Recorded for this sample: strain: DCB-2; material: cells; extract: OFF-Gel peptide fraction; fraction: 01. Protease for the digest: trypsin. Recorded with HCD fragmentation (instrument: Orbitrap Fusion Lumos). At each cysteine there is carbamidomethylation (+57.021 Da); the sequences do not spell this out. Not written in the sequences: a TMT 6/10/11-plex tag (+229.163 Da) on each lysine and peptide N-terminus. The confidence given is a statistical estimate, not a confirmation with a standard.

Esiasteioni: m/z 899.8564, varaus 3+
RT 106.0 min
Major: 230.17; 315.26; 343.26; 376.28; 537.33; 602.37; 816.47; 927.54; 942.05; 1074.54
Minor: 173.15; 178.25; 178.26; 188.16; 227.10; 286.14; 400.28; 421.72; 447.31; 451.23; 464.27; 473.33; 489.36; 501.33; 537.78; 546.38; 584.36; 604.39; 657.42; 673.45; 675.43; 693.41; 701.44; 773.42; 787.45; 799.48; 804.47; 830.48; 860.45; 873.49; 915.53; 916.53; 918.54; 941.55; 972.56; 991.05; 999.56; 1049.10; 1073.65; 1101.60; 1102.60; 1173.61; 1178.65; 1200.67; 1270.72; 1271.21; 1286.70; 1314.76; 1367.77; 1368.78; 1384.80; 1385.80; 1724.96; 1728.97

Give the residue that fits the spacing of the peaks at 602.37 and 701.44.
For a gap of 99.07, the match is valine (V), with residue mass 99.07.

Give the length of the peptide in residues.
The peptide has 21 residues.

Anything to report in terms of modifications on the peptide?
Yes. What should be reported: deamidation on N6.

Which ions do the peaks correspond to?
376.28 y1, 447.31 y2, 546.38 y3, 675.43 y4, 804.47 y5, 1073.65 y7, 537.33 y7^2+, 1384.80 y10, 941.55 y15^2+, 343.26 b1, 400.28 b2, 501.33 b3, 602.37 b4, 701.44 b5, 816.47 b6, 873.49 b7, 972.56 b8, 1101.60 b9, 1200.67 b10, 657.42 y4-18, 1270.72 y9-17, 1367.77 y10-17, 584.36 b4-18, 315.26 a1, 473.33 a3, 673.45 a5, 286.14 int. GVE, 230.17 intact tag, 1102.60 b9 isotope, 1368.78 y10-17 isotope, 1385.80 y10 isotope

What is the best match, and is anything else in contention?
IGTTVN[Deamidated]GVEVLPVDRLEEVAK [secure]

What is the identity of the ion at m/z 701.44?
Assignment for m/z 701.44: b5, i.e. the first 5 residues (IGTTV), charge 1+.

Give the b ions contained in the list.
b1, b2, b3, b4, b5, b6, b7, b8, b9 and b10.

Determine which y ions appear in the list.
y1, y2, y3, y4, y5, y7, y10 and y15.